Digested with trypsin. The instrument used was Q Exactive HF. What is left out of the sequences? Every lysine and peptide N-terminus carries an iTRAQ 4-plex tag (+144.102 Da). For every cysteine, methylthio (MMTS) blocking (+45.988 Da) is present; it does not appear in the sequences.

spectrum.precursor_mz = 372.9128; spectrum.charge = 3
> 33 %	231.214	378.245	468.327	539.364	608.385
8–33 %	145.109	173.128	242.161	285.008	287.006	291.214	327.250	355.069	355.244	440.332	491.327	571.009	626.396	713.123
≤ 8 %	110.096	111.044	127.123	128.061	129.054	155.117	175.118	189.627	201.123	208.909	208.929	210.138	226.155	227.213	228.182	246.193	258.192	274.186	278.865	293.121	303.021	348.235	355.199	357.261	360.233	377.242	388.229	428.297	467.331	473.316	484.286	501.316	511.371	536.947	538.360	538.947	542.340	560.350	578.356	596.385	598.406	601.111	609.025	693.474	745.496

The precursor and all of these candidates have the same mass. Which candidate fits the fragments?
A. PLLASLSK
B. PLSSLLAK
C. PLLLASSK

It's A: PLLASLSK. b and y ion matches: 10 for A, 3 for B and 6 for C.

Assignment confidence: almost certain
Annotation: tag ion = 145.109; int SL-28 = 173.128; y2^2 = 189.627; int SL = 201.123; b1 = 242.161; y1-17 = 274.186; y1 = 291.214; a2 = 327.250; b2 = 355.244; y2-18 = 360.233; y2 = 378.245; a3 = 440.332; b3 = 468.327; y3-18 = 473.316; y3 = 491.327; a4 = 511.371; b4 = 539.364; y4-18 = 560.350; y4 = 578.356; b5-18 = 608.385; b5 = 626.396